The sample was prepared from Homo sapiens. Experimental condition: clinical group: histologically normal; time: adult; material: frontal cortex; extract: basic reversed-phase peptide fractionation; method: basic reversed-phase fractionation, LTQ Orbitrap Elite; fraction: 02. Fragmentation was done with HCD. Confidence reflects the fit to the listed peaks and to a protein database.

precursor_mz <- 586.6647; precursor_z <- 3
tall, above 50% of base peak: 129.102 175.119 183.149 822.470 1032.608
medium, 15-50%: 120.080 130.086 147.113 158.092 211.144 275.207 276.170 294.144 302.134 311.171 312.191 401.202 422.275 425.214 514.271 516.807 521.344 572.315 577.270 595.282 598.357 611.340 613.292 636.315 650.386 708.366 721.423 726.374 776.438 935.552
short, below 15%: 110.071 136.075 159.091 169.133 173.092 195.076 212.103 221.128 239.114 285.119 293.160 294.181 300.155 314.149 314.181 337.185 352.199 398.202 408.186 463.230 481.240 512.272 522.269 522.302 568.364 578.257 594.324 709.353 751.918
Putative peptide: NPVNSTIPITAEVFKK - almost certain
Modifications: none
Molecular formula: C80H132N20O24
Cleavages seen: 13 of 15
Source protein: Malate dehydrogenase, mitochondrial (MDH2, P40926)
Residues: 142-157
Organism: Homo sapiens
Observed mass: 1756.972 Da
Residues the ladder does not order: N1-P2, S5-T6
Marked peaks: 120.080 (Imm-F); 129.102 (y(1)-H2O); 130.086 (y(1)-NH3); 147.113 (y(1)); 173.092 (TA internal); 183.149 (IP-CO internal); 195.076 (b(2)-NH3); 211.144 (IP internal); 212.103 (b(2)); 275.207 (y(2)); 276.170 (FK internal); 293.160 (b(3)-H2O); 294.144 (b(3)-NH3); 294.181 (TIP-H2O internal); 300.155 (AEV internal); 302.134 (TAE internal); 311.171 (b(3)); 312.191 (TIP internal); 398.202 (PVNS internal); 401.202 (TAEV internal); 408.186 (b(4)-NH3); 422.275 (y(3)); 425.214 (b(4)); 512.272 (PITAE internal); 516.807 (y(9)++); 521.344 (y(4)); 595.282 (b(6)-H2O); 611.340 (PITAEV internal); 613.292 (b(6)); 650.386 (y(5)); 708.366 (b(7)-H2O); 709.353 (b(7)-NH3); 721.423 (y(6)); 726.374 (b(7)); 822.470 (y(7)); 935.552 (y(8)); 1032.608 (y(9))